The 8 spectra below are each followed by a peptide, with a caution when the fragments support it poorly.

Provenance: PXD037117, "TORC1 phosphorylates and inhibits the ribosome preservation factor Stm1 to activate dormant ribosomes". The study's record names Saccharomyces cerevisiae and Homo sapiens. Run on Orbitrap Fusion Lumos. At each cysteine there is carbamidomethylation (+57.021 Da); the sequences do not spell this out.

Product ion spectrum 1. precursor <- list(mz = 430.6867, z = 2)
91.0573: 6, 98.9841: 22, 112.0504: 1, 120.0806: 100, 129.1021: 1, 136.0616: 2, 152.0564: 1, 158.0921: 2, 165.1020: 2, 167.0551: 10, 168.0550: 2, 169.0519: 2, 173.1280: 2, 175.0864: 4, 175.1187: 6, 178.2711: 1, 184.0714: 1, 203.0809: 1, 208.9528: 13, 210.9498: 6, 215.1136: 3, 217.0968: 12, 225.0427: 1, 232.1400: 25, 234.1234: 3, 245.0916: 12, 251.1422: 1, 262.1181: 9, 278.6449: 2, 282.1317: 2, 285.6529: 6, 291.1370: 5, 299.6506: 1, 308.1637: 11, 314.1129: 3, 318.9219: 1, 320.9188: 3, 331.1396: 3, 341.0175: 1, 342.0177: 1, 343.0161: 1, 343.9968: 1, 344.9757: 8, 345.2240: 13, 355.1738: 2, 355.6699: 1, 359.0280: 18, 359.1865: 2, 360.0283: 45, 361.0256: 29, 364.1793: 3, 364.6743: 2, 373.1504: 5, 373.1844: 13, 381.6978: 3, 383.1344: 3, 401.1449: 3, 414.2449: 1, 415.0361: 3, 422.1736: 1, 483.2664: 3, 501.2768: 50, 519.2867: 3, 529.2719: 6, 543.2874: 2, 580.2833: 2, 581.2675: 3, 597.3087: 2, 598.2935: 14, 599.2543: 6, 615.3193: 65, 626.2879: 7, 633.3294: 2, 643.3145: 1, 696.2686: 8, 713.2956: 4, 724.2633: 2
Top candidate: FNS[+79.9663]SIGR
Reliability: toss-up
Competing matches: FNSS[+79.9663]IGR - toss-up
Identified fragments for the leading candidate:
120.0806 Imm-F
158.0921 y1-NH3
175.1187 y1
215.1136 y2-NH3
232.1400 y2
234.1234 a2
245.0916 b2-NH3
251.1422 y5-H3PO4 2+
262.1181 b2
308.1637 y6-H3PO4 2+
331.1396 b3-H3PO4
345.2240 y3
381.6978 prec-H3PO4 2+
414.2449 y4-H2O
422.1736 prec-NH3 2+
501.2768 y5-H3PO4
599.2543 y5
615.3193 y6-H3PO4
696.2686 y6-NH3
713.2956 y6

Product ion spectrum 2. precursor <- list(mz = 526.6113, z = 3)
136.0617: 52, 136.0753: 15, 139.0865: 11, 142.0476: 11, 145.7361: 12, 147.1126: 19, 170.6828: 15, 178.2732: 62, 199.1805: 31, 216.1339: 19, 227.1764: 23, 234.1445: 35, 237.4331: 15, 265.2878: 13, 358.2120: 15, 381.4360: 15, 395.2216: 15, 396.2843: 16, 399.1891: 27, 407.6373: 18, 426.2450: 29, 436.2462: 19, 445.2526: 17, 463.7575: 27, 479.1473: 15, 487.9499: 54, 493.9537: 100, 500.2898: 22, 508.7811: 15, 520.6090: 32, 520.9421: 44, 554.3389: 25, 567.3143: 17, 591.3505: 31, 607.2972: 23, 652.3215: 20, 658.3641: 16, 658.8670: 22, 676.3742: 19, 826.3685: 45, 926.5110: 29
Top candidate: RSS[+79.9663]IKPHTPFISK
Reliability: toss-up
Competing matches: RS[+79.9663]SIKPHTPFISK - toss-up
Identified fragments for the leading candidate:
147.1126 y1
216.1339 y2-H2O
234.1445 y2
358.2120 internal PFI
426.2450 b4-H3PO4
445.2526 b8-H3PO4 2+
463.7575 y8 2+
493.9537 prec-H3PO4 3+
520.6090 prec-H2O 3+
520.9421 prec-H2O 3+ M+1
554.3389 b5-H3PO4
567.3143 b10-H3PO4 2+
591.3505 y5
607.2972 b10-H2O 2+
652.3215 b5
926.5110 y8

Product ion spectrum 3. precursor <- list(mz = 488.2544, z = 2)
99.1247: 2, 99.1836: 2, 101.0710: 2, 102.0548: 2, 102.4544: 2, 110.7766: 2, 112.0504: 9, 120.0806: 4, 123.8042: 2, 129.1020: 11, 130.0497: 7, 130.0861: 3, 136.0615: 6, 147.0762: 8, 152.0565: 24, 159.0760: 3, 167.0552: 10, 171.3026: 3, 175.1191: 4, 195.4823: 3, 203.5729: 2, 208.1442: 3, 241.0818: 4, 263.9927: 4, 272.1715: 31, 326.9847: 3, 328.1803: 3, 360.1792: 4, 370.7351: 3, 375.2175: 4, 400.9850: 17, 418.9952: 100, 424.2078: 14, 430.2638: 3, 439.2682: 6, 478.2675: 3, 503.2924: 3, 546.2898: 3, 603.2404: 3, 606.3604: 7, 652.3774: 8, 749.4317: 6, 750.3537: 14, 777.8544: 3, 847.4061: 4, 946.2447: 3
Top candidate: KPPVTT[+79.9663]PR
Reliability: very likely
Competing matches: KPPVT[+79.9663]TPR - long shot
Identified fragments for the leading candidate:
175.1191 y1
208.1442 b2-H2O
272.1715 y2
375.2175 y7-H3PO4 2+
424.2078 y7 2+
439.2682 prec-H3PO4 2+
606.3604 b6-H3PO4
652.3774 y6-H3PO4
749.4317 y7-H3PO4
750.3537 y6
847.4061 y7

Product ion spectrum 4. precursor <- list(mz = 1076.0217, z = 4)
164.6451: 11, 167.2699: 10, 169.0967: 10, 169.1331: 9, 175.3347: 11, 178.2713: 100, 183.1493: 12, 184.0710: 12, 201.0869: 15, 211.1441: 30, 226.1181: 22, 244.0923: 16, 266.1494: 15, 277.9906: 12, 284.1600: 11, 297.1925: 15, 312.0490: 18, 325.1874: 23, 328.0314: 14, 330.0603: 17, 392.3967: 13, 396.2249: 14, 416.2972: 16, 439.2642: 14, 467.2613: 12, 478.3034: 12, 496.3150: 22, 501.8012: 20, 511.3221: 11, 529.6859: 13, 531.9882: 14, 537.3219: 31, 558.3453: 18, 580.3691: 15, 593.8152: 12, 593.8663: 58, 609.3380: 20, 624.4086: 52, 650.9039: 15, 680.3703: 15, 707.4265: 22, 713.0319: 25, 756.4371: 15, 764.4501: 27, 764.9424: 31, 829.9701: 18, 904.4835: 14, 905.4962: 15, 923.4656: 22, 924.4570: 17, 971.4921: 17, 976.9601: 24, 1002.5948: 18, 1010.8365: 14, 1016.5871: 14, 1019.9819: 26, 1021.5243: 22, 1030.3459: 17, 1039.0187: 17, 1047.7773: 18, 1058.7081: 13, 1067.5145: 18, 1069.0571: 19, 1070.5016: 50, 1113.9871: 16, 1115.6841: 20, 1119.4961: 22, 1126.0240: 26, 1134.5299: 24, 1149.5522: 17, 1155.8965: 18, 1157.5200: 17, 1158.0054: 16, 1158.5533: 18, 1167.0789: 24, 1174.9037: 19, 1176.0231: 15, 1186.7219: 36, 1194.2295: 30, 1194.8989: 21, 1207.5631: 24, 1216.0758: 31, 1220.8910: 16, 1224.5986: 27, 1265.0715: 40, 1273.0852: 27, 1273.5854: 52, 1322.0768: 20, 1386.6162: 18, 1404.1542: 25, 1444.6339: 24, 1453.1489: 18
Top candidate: no reliable match

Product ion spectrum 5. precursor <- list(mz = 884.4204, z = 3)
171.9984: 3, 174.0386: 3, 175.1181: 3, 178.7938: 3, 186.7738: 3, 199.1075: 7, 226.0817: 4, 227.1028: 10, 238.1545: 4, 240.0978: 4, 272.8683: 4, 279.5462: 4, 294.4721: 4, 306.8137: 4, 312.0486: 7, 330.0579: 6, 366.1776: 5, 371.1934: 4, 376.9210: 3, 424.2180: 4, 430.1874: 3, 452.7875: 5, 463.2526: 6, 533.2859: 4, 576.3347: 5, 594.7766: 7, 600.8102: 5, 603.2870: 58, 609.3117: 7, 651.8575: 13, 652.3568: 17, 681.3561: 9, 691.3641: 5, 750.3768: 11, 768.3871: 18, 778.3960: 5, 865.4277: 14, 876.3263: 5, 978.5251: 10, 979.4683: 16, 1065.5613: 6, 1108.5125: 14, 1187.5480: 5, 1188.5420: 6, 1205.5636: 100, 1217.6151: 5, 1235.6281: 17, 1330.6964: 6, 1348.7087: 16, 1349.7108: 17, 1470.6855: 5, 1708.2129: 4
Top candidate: LDHTTLSPIST[+79.9663]SIPENSSDLQTSK
Reliability: toss-up
Competing matches: LDHTTLSPISTS[+79.9663]IPENSSDLQTSK - long shot; LDHTTLSPIS[+79.9663]TSIPENSSDLQTSK - long shot
Identified fragments for the leading candidate:
199.1075 internal PE-CO
227.1028 internal PE
366.1776 b3
424.2180 b8-H2O 2+
463.2526 y4
533.2859 b10 2+
576.3347 y5
594.7766 y11-NH3 2+
603.2870 y11 2+
681.3561 b6
691.3641 y6
750.3768 b7-H2O
768.3871 b7
778.3960 y7
978.5251 b9
979.4683 y9
1065.5613 b10
1108.5125 y10
1187.5480 y11-H2O
1188.5420 y11-NH3
1205.5636 y11
1235.6281 b12-H3PO4
1348.7087 b13-H3PO4
1349.7108 b13-H3PO4 M+1

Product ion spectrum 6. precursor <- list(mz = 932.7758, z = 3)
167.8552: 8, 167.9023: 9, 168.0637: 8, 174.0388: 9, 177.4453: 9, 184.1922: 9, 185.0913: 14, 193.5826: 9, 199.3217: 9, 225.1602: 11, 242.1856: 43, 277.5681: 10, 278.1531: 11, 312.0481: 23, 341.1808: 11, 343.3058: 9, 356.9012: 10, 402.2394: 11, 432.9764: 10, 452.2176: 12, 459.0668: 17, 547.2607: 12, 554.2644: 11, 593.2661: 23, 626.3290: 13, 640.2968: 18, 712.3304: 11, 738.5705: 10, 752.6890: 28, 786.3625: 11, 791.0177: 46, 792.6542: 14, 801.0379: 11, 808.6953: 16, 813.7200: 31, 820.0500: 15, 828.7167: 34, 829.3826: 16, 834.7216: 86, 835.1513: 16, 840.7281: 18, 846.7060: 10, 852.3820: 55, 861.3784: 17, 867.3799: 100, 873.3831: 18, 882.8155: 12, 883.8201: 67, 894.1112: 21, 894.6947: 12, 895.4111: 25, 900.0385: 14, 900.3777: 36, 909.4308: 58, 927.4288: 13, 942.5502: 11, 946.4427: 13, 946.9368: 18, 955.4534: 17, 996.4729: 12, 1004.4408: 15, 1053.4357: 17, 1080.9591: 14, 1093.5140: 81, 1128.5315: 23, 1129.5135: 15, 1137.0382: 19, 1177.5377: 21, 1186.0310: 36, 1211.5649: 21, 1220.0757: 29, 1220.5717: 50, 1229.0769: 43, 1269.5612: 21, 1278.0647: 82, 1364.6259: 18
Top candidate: no confident match

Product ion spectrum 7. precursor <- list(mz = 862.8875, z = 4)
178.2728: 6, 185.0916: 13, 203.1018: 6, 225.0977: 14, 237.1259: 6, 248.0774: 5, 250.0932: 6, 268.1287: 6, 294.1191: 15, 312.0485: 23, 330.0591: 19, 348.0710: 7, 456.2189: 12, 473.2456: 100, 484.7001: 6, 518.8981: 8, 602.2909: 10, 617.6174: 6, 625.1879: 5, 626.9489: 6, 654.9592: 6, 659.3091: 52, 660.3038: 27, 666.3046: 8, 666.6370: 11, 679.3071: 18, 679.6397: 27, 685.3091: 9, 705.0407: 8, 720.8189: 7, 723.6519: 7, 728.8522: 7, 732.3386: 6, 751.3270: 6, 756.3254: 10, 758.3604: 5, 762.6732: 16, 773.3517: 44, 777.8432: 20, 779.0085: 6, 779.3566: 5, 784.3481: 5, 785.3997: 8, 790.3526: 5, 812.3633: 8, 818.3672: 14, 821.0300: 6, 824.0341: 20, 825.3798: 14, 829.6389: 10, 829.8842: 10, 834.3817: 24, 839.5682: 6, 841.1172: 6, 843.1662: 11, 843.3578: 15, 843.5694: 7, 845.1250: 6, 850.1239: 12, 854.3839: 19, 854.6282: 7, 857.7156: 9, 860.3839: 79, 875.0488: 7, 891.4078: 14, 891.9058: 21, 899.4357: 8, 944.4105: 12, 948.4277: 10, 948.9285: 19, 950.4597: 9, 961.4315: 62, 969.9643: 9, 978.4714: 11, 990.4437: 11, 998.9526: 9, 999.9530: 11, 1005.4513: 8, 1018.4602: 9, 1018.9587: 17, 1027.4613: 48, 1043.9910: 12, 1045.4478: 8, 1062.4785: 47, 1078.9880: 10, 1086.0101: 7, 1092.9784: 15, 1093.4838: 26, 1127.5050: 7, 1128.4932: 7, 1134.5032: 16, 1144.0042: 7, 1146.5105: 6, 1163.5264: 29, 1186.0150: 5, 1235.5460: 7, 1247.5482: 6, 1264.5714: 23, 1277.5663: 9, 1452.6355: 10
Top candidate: SHS[+79.9663]HSAATRPTLNNINNTGMTTTTSNGEPNSR
Reliability: likely
Competing matches: SHSHS[+79.9663]AATRPTLNNINNTGMTTTTSNGEPNSR - long shot; SHSHSAATRPT[+79.9663]LNNINNTGMTTTTSNGEPNSR - long shot
Identified fragments for the leading candidate:
185.0916 internal TT-H2O
203.1018 internal TT
225.0977 b2
237.1259 y4 2+
294.1191 b3-H3PO4
456.2189 y4-NH3
473.2456 y4
518.8981 b14 3+
602.2909 y5
659.3091 y6
660.3038 y6 M+1
666.3046 b18 3+
666.6370 b18 3+ M+1
685.3091 b19 3+
720.8189 b13 2+
728.8522 b14-H3PO4 2+
756.3254 y7-NH3
762.6732 b21 3+
773.3517 y7
777.8432 b14 2+
785.3997 b15-H3PO4 2+
825.3798 b15-H2O 2+
834.3817 b15 2+
841.1172 y31 4+
843.3578 y8-NH3
860.3839 y8
891.4078 b16 2+
891.9058 b16 2+ M+1
899.4357 b17-H3PO4 2+
944.4105 y9-NH3
948.4277 b17 2+
948.9285 b17 2+ M+1
961.4315 y9
978.4714 b19-H3PO4 2+
990.4437 b18-NH3 2+
998.9526 b18 2+
1018.4602 b19-H2O 2+
1018.9587 b19-H2O 2+ M+1
1027.4613 b19 2+
1043.9910 b20-H3PO4 2+
1045.4478 y10-NH3
1062.4785 y10
1092.9784 b20 2+
1093.4838 b20 2+ M+1
1134.5032 b21-H2O 2+
1163.5264 y11
1235.5460 b23-H2O 2+
1247.5482 y12-NH3
1264.5714 y12
1452.6355 y14

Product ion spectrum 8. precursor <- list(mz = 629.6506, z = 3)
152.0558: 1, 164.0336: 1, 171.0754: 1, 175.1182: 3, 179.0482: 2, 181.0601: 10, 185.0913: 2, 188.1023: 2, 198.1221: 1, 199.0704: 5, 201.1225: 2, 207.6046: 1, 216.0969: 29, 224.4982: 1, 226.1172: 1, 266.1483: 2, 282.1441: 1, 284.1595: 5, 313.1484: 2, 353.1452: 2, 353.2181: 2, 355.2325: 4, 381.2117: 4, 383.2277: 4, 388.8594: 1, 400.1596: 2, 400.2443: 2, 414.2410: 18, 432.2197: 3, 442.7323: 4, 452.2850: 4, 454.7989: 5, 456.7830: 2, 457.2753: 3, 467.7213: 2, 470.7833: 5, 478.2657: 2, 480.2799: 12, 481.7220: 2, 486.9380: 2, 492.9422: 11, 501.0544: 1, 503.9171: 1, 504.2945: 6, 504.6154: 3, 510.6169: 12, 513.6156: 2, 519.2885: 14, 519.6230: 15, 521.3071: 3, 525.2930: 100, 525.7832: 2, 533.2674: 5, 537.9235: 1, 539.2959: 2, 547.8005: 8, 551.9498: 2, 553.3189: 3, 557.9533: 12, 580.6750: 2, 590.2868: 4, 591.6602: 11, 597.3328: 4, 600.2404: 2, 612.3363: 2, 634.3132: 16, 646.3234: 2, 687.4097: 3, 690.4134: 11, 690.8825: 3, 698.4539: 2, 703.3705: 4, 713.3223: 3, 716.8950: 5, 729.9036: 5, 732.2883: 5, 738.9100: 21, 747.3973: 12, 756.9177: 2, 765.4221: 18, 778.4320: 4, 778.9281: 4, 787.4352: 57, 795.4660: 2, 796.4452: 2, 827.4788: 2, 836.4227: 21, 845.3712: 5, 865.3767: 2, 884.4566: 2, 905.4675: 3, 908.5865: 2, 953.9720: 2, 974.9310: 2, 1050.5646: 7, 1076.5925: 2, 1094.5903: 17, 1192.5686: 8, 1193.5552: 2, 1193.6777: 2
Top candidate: SQPPSVVPLHLTTS[+79.9663]TSR
Reliability: toss-up
Competing matches: SQPPSVVPLHLTTSTS[+79.9663]R - long shot; SQPPSVVPLHLTTST[+79.9663]SR - long shot; SQPPSVVPLHLTT[+79.9663]STSR - long shot
Identified fragments for the leading candidate:
175.1182 y1
188.1023 a2
199.0704 b2-NH3
216.0969 b2
266.1483 internal PSV-H2O
282.1441 internal PPS
284.1595 internal PSV
313.1484 b3
381.2117 internal PPSV
383.2277 internal PSVV
432.2197 y4-H3PO4
442.7323 y8-H3PO4 2+
480.2799 internal PPSVV
533.2674 y5-H3PO4
547.8005 y10-H3PO4 2+
557.9533 y15 3+
597.3328 y11-H3PO4 2+
634.3132 y6-H3PO4
646.3234 y11 2+
732.2883 y6
738.9100 y14-H3PO4 2+
747.3973 y7-H3PO4
787.4352 y15-H3PO4 2+
836.4227 y15 2+
845.3712 y7
884.4566 y8-H3PO4
1094.5903 y10-H3PO4
1192.5686 y10
1193.5552 y10 M+1